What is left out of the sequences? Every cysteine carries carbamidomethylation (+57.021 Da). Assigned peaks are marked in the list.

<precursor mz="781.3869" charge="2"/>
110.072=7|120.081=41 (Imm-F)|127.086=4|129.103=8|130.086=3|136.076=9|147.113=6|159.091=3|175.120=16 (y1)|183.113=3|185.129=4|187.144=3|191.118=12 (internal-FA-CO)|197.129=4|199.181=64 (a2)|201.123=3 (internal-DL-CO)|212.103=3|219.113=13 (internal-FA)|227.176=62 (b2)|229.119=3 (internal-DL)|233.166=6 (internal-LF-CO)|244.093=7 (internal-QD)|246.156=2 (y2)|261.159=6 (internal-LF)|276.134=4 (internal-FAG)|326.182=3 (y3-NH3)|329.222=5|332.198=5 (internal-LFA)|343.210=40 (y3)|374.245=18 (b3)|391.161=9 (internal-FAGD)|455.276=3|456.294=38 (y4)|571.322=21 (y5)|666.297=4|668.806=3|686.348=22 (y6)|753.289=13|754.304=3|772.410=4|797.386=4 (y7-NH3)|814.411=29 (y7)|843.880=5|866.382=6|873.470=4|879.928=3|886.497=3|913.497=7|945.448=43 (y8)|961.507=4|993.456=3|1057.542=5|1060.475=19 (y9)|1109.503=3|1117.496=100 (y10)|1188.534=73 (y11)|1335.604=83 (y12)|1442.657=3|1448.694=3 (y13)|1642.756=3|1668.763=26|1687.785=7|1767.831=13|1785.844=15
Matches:
  ILFAGDMQDDLPAR (99%)
Modifications: none | Formula: C68H108N18O22S | Theoretical neutral mass: 1560.7606 Da | Precursor error: -0.9 ppm | Bonds covered: 13 of 13 | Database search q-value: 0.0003 | Taxon: Enterobacter cloacae | Order not shown by the fragments: none

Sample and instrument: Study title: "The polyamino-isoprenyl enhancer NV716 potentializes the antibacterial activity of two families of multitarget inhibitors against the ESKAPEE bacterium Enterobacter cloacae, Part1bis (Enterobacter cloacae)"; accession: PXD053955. This one is from Enterobacter cloacae. Sample details: strain: ATCC 23355; material: cell lysate; extract: streptavidin enrichment of click-labelled proteins. Proteolysis was carried out with trypsin. The data come from Q Exactive Plus. Processing: isotope clusters collapsed and converted to charge 1; other peaks left as measured.